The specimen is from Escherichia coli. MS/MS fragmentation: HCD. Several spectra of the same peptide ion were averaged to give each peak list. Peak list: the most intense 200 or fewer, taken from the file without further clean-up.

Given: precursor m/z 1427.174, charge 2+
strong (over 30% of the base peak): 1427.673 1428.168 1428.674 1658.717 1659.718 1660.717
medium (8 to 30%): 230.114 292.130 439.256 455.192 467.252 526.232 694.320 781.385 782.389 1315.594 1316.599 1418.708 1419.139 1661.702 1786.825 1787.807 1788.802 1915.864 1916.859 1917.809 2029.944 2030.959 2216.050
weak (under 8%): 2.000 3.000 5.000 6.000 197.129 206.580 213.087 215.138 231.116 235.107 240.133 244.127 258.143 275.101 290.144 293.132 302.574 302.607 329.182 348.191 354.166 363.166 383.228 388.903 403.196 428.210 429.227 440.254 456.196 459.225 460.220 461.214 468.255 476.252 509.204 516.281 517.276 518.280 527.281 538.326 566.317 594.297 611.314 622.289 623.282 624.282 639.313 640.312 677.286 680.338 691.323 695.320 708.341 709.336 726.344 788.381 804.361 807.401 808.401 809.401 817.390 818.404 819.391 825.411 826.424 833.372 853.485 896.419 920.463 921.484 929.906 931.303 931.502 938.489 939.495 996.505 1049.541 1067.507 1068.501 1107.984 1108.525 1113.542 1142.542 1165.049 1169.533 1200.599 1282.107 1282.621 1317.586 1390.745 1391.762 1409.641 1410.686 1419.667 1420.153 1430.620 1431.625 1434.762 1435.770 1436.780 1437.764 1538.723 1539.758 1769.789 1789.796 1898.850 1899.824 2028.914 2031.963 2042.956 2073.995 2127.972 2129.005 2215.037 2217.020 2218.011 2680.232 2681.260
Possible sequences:
1. YQYALSVLEKPMDFTGNDTYNLDR, firm, 99%
Monoisotopic mass: 2852.3327 Da; Cleavages seen: 15 of 23; Order not fixed by the main ion series: Y1-Q2, E9-K10, P11-M12, F14-N17, N21-L22, D23-R24
Peaks accounted for: 290.144 (y2) | 517.276 (y4) | 680.338 (y5) | 781.385 (y6) | 896.419 (y7) | 1315.594 (y11) | 1430.620 (y12) | 1658.717 (y14) | 1915.864 (y16) | 2028.914 (y17) | 2127.972 (y18) | 2215.037 (y19) | 292.130 (b2) | 455.192 (b3) | 526.232 (b4) | 639.313 (b5) | 726.344 (b6) | 825.411 (b7) | 938.489 (b8) | 1898.850 (y16-17) | 275.101 (b2-17) | 509.204 (b4-17) | 622.289 (b5-17) | 708.341 (b6-18) | 709.336 (b6-17) | 807.401 (b7-18) | 921.484 (b8-17) | 1049.541 (b9-18) | 611.314 (a5) | 348.191 (internal YAL) | 363.166 (internal QYA) | 476.252 (internal QYAL) | 293.132 (b2 M+1) | 456.196 (b3 M+1) | 518.280 (y4 M+1) | 640.312 (b5 M+1) | 782.389 (y6 M+1) | 808.401 (b7-18 M+1) | 809.401 (b7-18 M+2) | 826.424 (b7 M+1) | 1316.599 (y11 M+1) | 1317.586 (y11 M+2) | 1431.625 (y12 M+1) | 1659.718 (y14 M+1) | 1660.717 (y14 M+2) | 1661.702 (y14 M+3) | 1899.824 (y16-17 M+1) | 1916.859 (y16 M+1) | 2129.005 (y18 M+1)